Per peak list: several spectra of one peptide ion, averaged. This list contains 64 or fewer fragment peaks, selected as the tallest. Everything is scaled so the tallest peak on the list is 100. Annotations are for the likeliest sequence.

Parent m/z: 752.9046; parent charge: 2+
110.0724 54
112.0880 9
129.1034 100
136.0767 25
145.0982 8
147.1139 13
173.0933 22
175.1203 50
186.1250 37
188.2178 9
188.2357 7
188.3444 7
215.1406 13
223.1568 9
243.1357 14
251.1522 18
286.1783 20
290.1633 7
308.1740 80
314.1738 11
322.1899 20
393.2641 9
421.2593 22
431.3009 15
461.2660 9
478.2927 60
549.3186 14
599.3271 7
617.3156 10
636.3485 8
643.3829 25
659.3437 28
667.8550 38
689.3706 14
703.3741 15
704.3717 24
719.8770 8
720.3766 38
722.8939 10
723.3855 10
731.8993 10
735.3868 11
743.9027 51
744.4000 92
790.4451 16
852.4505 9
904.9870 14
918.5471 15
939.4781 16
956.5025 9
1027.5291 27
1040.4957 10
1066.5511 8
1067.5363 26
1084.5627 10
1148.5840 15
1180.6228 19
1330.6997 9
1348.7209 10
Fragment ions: 175.1203: y1 +R | 322.1899: y2 +F | 478.2927: y3 +R | 956.5025: y7 | 1084.5627: y8 +Q | 599.3271: y9(2+) +L | 667.8550: y10(2+) +H | 703.3741: y11(2+) +A | 308.1740: b3 +VAH | 421.2593: b4 +L | 549.3186: b5 +Q | 636.3485: b6 +S | 1027.5291: b9 +YID | 1330.6997: b11 +RF | 461.2660: y3-NH3 | 852.4505: y6-NH3 | 939.4781: y7-NH3 | 1066.5511: y8-H2O | 1067.5363: y8-NH3 | 1180.6228: y9-NH3 | 659.3437: y10-NH3(2+) | 290.1633: b3-H2O | 393.2641: a4 | 743.9027: p-H2O(2+) | 744.4000: p-NH3(2+) | 223.1568: int. HL-CO | 251.1522: int. HL | 110.0724: H immonium | 112.0880: R-NH3 immonium | 136.0767: Y immonium
First choice: VAHLQSYIDRFR
ID confidence: 99%
Molecular formula: C68H105N21O18
Calculated monoisotopic mass: 1503.7946 Da
Source protein: Probable ATP-binding protein YheS (yheS, P63389)
Residues: 256-267
Order taken from the database: Y7-D9

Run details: Sample source (organism): Escherichia coli. Fragmentation was done with HCD.